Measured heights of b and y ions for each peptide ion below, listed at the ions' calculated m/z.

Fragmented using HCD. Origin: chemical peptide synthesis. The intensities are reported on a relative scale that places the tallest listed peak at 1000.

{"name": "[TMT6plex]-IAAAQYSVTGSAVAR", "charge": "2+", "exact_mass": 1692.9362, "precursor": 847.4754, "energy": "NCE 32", "mz": [175.119, 246.156, 343.254, 345.224, 414.291, 416.262, 485.328, 503.294, 556.366, 560.315, 605.315, 661.363, 684.424, 760.431, 847.463, 934.520, 1010.527, 1033.588, 1134.636, 1138.585, 1191.657, 1209.622, 1278.689, 1280.659, 1349.726, 1351.696, 1448.795, 1519.832], "abundance": [17, 4, 42, 1, 28, 2, 23, 1, 17, 5, 1, 8, 22, 5, 1000, 9, 16, 7, 3, 16, 3, 25, 3, 21, 3, 48, 4, 6], "assignment": ["y1", "y2", "b1", "y3", "b2", "y4", "b3", "y5", "b4", "y6", "y12^2", "y7", "b5", "y8", "y9", "b7", "y10", "b8", "b9", "y11", "b10", "y12", "b11", "y13", "b12", "y14", "b13", "b14"]}

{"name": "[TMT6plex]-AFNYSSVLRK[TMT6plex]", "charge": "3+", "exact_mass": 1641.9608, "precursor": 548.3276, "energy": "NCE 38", "mz": [266.692, 301.207, 323.234, 372.768, 376.276, 416.284, 448.276, 459.800, 541.332, 562.319, 598.353, 634.353, 645.461, 671.888, 725.382, 812.414, 831.561, 899.446, 918.593, 998.514, 1081.657, 1111.599, 1195.700], "abundance": [40, 500, 80, 110, 1000, 90, 310, 110, 150, 960, 220, 190, 30, 470, 250, 130, 40, 260, 80, 90, 30, 40, 30], "assignment": ["y2^2", "b1", "y3^2", "y4^2", "y1", "y5^2", "b2", "y6^2", "y7^2", "b3", "y8^2", "b9^2", "y3", "y9^2", "b4", "b5", "y5", "b6", "y6", "b7", "y7", "b8", "y8"]}

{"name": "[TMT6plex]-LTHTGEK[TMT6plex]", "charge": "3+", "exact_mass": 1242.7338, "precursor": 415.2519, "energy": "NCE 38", "mz": [291.184, 341.708, 343.254, 370.219, 376.276, 434.740, 444.302, 505.318, 562.340, 581.361, 663.387], "abundance": [190, 120, 400, 50, 530, 90, 1000, 260, 780, 130, 290], "assignment": ["b3^2", "b4^2", "b1", "b5^2", "y1", "b6^2", "b2", "y2", "y3", "b3", "y4"]}

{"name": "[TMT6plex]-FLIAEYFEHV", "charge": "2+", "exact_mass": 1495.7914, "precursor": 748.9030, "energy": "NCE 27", "mz": [255.145, 377.239, 384.188, 490.323, 531.256, 603.407, 674.444, 690.363, 694.320, 803.486, 894.399, 966.550, 1007.483, 1113.618, 1120.567, 1242.661], "abundance": [580, 40, 130, 60, 60, 80, 60, 1000, 80, 270, 40, 230, 30, 180, 30, 630], "assignment": ["y2", "b1", "y3", "b2", "y4", "b3", "b4", "b9^2", "y5", "b5", "y7", "b6", "y8", "b7", "y9", "b8"]}

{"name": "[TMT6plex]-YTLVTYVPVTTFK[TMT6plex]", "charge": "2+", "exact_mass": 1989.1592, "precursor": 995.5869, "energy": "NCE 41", "mz": [376.276, 393.234, 494.281, 523.344, 607.365, 624.392, 692.408, 706.434, 725.440, 807.481, 824.508, 921.561, 970.545, 1020.629, 1069.613], "abundance": [750, 630, 1000, 340, 930, 230, 40, 650, 360, 530, 40, 510, 200, 50, 110], "assignment": ["y1", "b1", "b2", "y2", "b3", "y3", "y10^2", "b4", "y4", "b5", "y5", "y6", "b6", "y7", "b7"]}

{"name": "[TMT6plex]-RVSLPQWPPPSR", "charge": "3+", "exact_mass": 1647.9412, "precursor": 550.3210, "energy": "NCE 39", "mz": [175.119, 193.639, 228.632, 262.151, 277.158, 286.690, 343.232, 359.204, 386.271, 391.758, 455.787, 456.257, 548.827, 553.309, 572.372, 597.353, 685.456, 737.922, 739.389, 782.509, 867.447, 910.567, 964.500, 1096.646], "abundance": [160, 30, 130, 10, 250, 70, 60, 140, 30, 200, 680, 420, 220, 1000, 30, 50, 80, 20, 140, 10, 20, 220, 40, 30], "assignment": ["y1", "b1^2", "y4^2", "y2", "y5^2", "b3^2", "b4^2", "y3", "b1", "b5^2", "b6^2", "y4", "b7^2", "y5", "b3", "b8^2", "b4", "b11^2", "y6", "b5", "y7", "b6", "y8", "b7"]}

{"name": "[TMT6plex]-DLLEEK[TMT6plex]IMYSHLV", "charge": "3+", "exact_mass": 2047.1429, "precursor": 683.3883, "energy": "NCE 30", "mz": [231.170, 345.197, 368.229, 455.261, 458.281, 593.858, 618.325, 650.400, 674.878, 700.408, 715.920, 797.452, 840.968, 909.497], "abundance": [90, 30, 60, 40, 20, 190, 20, 380, 60, 30, 310, 370, 1000, 190], "assignment": ["y2", "b1", "y3", "y4", "b2", "b6^2", "y5", "b7^2", "y9^2", "b4", "b8^2", "b9^2", "b10^2", "b11^2"]}

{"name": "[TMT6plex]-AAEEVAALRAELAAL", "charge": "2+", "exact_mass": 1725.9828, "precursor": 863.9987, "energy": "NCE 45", "mz": [132.102, 203.139, 274.176, 301.207, 372.244, 501.287, 570.832, 606.351, 630.330, 670.872, 727.414, 729.398, 743.441, 762.933, 800.435, 856.525, 871.472, 927.562, 984.556, 998.599, 1097.668, 1140.657, 1226.710, 1355.753, 1426.790], "abundance": [110, 90, 20, 840, 400, 440, 70, 20, 1000, 70, 30, 610, 80, 20, 620, 30, 500, 30, 120, 60, 100, 10, 60, 20, 50], "assignment": ["y1", "y2", "y3", "b1", "b2", "b3", "b9^2", "b10^2", "b4", "b11^2", "b12^2", "b5", "y7", "b13^2", "b6", "y8", "b7", "y9", "b8", "y10", "y11", "b9", "y12", "y13", "y14"]}

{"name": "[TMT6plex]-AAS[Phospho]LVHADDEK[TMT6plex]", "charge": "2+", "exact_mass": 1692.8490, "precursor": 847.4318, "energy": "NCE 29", "mz": [301.207, 372.244, 376.276, 505.318, 620.345, 735.372, 751.395, 806.409, 943.468, 1042.537, 1155.621], "abundance": [300, 500, 730, 1000, 610, 240, 290, 530, 920, 350, 230], "assignment": ["b1", "b2", "y1", "y2", "y3", "y4", "b5", "y5", "y6", "y7", "y8"]}

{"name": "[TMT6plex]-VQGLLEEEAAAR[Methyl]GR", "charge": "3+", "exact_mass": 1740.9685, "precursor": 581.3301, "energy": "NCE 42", "mz": [175.119, 201.632, 232.140, 237.151, 272.669, 308.188, 329.239, 372.709, 402.257, 437.230, 457.297, 473.294, 501.752, 514.319, 544.331, 558.294, 614.836, 615.369, 627.403, 643.347, 707.376, 740.487, 744.411, 755.925, 869.529, 873.454, 998.572, 1002.496, 1115.580, 1127.615, 1198.652, 1285.686, 1340.726, 1413.745], "abundance": [310, 20, 240, 30, 50, 430, 350, 300, 10, 300, 260, 50, 70, 1000, 60, 80, 40, 130, 960, 190, 180, 380, 60, 10, 200, 50, 90, 40, 30, 40, 10, 20, 10, 10], "assignment": ["y1", "y3^2", "y2", "y4^2", "y5^2", "y6^2", "b1", "y7^2", "y3", "y8^2", "b2", "y4", "y9^2", "b3", "y5", "y10^2", "y11^2", "y6", "b4", "y12^2", "y13^2", "b5", "y7", "b12^2", "b6", "y8", "b7", "y9", "y10", "b8", "b9", "y12", "b11", "y13"]}